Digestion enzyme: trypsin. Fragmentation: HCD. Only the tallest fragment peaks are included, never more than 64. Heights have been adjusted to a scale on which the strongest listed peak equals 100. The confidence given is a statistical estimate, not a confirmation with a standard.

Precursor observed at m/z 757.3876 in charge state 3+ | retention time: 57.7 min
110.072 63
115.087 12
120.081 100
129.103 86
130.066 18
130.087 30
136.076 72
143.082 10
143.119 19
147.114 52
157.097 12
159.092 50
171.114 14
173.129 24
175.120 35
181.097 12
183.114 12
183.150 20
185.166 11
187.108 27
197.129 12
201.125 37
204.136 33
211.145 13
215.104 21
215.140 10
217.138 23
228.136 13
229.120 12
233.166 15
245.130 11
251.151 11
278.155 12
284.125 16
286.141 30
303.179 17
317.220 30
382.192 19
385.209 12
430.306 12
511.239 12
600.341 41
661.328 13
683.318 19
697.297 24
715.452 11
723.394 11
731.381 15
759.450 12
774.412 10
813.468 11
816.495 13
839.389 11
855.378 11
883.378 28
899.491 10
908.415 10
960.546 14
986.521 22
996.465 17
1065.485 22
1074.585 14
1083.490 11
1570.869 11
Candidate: MIHEGEWLSLNGSTGEVILGK
How sure: firm
PTMs: none
Calculated monoisotopic mass: 2269.1413 Da
Error: -0.1 ppm
Explained intensity: 45%
Cleavages seen: 15 of 20
Precursor neutral mass: 2269.141 Da
Interpreted peaks: {"immonium H": 110.072, "y1-18": 129.103, "y1-17": 130.087, "y1": 147.114, "immonium W": 159.092, "y2-17": 187.108, "y2": 204.136, "a2": 217.138, "b2": 245.130, "internal GEV": 286.141, "y3": 317.220, "b3": 382.192, "y4": 430.306, "b4": 511.239, "b6": 697.297, "y7": 715.452, "y8": 816.495, "b7": 883.378, "y10": 960.546, "b8": 996.465, "b9-18": 1065.485, "y11": 1074.585, "b9": 1083.490}